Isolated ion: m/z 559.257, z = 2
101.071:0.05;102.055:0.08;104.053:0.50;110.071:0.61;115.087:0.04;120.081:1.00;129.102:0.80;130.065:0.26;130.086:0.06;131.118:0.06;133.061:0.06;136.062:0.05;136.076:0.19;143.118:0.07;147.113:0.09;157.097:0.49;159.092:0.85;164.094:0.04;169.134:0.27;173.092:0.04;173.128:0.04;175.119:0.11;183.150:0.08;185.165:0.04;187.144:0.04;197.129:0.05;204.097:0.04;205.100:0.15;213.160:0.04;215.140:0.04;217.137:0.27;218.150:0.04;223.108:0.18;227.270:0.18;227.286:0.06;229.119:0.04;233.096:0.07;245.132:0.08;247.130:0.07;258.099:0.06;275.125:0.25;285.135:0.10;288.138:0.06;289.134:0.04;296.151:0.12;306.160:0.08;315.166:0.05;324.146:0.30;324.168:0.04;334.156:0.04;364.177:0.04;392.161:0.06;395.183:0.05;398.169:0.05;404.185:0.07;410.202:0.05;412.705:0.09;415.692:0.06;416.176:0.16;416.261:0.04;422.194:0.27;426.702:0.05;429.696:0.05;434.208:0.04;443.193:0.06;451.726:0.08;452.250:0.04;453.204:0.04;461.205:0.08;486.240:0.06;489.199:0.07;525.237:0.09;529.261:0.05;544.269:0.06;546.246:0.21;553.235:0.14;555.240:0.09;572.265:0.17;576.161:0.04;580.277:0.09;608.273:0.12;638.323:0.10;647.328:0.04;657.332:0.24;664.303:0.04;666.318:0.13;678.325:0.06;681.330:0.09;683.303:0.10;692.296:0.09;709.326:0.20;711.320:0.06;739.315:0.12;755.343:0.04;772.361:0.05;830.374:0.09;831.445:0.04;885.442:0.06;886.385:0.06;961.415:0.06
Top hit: (carb)-LMFHHWFG - very likely
Modifications: carbamylation on the N-terminus | Chemical formula: C55H68N14O10S | Calculated mass: 1116.4964 Da | Intensity explained: 58% | Cleavages seen: 6 of 7 | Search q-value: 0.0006
Fragment matches: imm F 120.081, imm W 159.092, a1 129.102, imm H 110.071, imm M 104.053, b1 157.097, int. HW 324.146, int. FHH 422.194, int. HH 275.125, y4 546.246, b5 709.326, y2 223.108, b4 572.265, int. MFH 416.176, int. MFHH 553.235, int. FHHW 608.273, int. HW-CO 296.151, int. FH 285.135, y5 683.303, y6 830.374, a5 681.330, int. WF-CO 306.160, int. HHW 461.205, int. HH-CO 247.130, y7 961.415, b2 288.138, y6 2+ 415.692, a4 544.269, int. WF 334.156

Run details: Cleavage enzyme: trypsin. Fragmented using HCD.